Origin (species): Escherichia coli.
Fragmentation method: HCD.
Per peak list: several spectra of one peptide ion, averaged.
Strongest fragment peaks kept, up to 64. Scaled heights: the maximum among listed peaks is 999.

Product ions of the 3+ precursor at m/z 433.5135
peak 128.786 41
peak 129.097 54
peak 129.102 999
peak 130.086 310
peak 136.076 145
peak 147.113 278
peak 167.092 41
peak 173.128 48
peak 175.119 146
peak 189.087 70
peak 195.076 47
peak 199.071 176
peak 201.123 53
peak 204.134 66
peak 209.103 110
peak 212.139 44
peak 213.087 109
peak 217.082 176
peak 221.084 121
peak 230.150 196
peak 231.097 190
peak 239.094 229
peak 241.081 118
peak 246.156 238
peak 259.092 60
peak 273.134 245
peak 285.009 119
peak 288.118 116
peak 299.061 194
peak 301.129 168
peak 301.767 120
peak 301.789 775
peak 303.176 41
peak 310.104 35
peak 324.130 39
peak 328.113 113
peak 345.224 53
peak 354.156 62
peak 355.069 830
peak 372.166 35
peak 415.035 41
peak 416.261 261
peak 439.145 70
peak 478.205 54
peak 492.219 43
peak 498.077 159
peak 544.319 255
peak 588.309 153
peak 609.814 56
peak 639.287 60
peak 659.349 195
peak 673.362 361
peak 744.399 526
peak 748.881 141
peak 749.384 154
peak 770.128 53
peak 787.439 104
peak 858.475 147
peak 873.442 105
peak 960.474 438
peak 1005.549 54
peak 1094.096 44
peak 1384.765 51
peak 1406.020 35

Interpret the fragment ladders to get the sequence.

The precursor has m/z 433.5135 and charge 3+, which gives a neutral mass of 1297.519 Da.

y series, C-terminal residue first, counted from water plus a proton (19.018):
y1 175.119: +156.101 = R
y2 246.156: +71.037 = A
y3 345.224: +99.068 = V
y4 416.261: +71.037 = A
y5 544.319: +128.058 = Q
y6 673.362: +129.043 = E
y7 744.399: +71.037 = A
y8 873.442: +129.043 = E
MH+ minus the last y ion: 425.08 = an unresolved gap

These singly charged ions give only part of the sequence: [425.08 Da]EAEQAVAR.

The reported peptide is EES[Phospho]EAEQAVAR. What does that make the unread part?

425.08: EES[Phospho], 425.084 by calculation
Calculated mass 1297.519 Da; observed 1297.519 Da.

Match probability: 99%
Peak assignments: y1 = 175.119, a2 = 231.097, b2-H2O = 241.081, y2 = 246.156, b2 = 259.092, b3-H3PO4 = 328.113, y3 = 345.224, y4 = 416.261, y5 = 544.319, y6 = 673.362, y7 = 744.399, y8 = 873.442